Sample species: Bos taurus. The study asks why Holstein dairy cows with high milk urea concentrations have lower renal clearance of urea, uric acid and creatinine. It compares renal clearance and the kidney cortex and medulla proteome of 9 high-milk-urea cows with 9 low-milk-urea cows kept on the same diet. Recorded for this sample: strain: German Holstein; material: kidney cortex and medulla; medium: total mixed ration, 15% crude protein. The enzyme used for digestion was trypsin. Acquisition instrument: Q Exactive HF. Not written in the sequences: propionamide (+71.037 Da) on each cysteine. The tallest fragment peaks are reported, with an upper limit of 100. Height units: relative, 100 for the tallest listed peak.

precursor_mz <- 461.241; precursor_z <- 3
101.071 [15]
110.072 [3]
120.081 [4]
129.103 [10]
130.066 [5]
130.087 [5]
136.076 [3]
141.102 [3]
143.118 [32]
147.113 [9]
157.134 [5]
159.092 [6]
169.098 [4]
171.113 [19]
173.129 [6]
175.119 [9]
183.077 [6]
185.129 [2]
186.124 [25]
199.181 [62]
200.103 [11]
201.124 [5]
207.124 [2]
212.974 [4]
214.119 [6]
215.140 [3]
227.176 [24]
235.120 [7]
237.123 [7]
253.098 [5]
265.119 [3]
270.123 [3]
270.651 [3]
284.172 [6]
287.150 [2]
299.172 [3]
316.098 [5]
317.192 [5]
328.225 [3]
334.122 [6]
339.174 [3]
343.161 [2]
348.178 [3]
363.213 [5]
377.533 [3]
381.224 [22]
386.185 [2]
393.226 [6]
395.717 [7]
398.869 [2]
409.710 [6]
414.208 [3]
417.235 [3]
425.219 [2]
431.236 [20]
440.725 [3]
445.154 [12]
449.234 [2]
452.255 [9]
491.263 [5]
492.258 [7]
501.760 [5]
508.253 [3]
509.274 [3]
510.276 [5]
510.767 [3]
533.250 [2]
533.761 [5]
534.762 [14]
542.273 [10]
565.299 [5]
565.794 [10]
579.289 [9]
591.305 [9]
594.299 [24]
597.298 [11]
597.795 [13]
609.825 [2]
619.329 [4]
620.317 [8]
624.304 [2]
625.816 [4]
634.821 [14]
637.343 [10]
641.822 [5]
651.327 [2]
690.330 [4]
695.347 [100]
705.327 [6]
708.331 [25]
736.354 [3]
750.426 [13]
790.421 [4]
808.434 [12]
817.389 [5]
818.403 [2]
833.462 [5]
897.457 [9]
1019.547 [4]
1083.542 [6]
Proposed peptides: {"VAQWM(ox)IQQPHK": 0.99}
Mods: oxidation on M5
Elemental formula: C62H96N18O16S
Matched intensity: 29%
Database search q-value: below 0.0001
Source protein: Adenosine kinase (ADK, A0AAA9RZ79)
Residues: 89-99
Organism: Bos taurus
Precursor neutral mass: 1380.701 Da
Fragment assignments: y1 147.11 | y2 284.17 | y3 381.22 | y5 637.34 | y6 750.43 | y7 897.46 | y7^2 449.23 | y8 1083.54 | y8^2 542.27 | y10^2 641.82 | b2 171.11 | b3 299.17 | y1-H2O 129.10 | y1-NH3 130.09 | y3-H2O 363.21 | y4-NH3 492.26 | y5-NH3 620.32 | y7-CH4SO 833.46 | y7-CH4SO^2 417.24 | y7-NH3^2 440.73 | y8-CH4SO 1019.55 | y8-CH4SO^2 510.28 | y8-NH3^2 533.76 | y9-NH3^2 597.80 | y10-CH4SO^2 609.83 | a2 143.12 | internal-AQW 386.19 | imm(Q) 101.07 | imm(H) 110.07 | imm(W) 159.09
Probably co-isolated: LLTYNAAR (2+), giving y1 175.12 | b2 227.18 | y3 317.19 | b3 328.23 | y4 431.24 | y5 594.30 | y6 695.35 | y7 808.43